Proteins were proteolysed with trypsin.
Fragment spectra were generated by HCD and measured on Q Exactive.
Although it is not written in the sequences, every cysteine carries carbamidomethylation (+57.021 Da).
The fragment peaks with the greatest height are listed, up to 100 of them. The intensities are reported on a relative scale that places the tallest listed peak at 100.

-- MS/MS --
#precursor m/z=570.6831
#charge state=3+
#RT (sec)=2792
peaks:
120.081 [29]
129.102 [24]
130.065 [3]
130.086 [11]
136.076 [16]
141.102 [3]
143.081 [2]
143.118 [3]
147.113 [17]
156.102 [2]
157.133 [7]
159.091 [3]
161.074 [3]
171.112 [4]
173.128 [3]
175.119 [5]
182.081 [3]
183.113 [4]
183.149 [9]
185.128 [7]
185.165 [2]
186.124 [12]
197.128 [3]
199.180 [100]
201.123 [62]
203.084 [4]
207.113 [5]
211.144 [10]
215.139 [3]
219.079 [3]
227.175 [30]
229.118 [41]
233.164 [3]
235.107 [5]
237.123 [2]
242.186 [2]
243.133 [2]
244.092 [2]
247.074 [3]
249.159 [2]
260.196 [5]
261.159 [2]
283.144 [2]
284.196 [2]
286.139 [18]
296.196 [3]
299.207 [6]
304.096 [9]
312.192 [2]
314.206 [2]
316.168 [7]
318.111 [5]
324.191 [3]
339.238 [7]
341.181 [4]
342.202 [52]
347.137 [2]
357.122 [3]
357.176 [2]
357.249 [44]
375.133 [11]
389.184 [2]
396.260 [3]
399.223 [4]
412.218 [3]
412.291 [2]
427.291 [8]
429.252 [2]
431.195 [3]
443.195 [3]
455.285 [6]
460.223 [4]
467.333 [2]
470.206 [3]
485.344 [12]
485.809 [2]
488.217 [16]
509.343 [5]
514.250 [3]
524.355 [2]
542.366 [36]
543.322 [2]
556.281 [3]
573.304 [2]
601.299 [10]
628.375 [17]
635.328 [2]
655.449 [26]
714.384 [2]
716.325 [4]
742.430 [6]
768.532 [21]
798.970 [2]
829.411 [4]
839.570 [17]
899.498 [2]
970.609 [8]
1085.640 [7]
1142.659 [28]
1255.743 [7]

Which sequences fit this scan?
LLDIIGDMALIGKPIK [0.99]

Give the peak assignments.
y1 147.113
y2 260.196
y3 357.249
y4 485.344
y5 542.366
y6 655.449
y7 768.532
y8 839.570
y9 970.609
y9^2 485.809
y10 1085.640
y10^2 543.322
y11 1142.659
y12 1255.743
y12^2 628.375
y14^2 742.430
y15^2 798.970
b2 227.175
b3 342.202
b4 455.285
y1-18 129.102
y1-17 130.086
y2-18 242.186
y3-18 339.238
y4-18 467.333
b3-18 324.191
a2 199.180
a3 314.206
a4 427.291
internal IG-28 143.118
internal AL-28 157.133
internal IG 171.112
internal PI-28 183.149
internal AL 185.128
internal GK 186.124
internal LD-28 201.123
internal MA 203.084
internal PI 211.144
internal DM-28 219.079
internal LD 229.118
internal DM 247.074
internal IIG 284.196
internal IGD 286.139
internal IGK 299.207
internal GDM 304.096
internal MAL 316.168
internal DMA 318.111
internal GDMA 375.133
internal IGKP 396.260
internal DIIG 399.223
internal LIGK 412.291
internal MALI 429.252
internal DMAL 431.195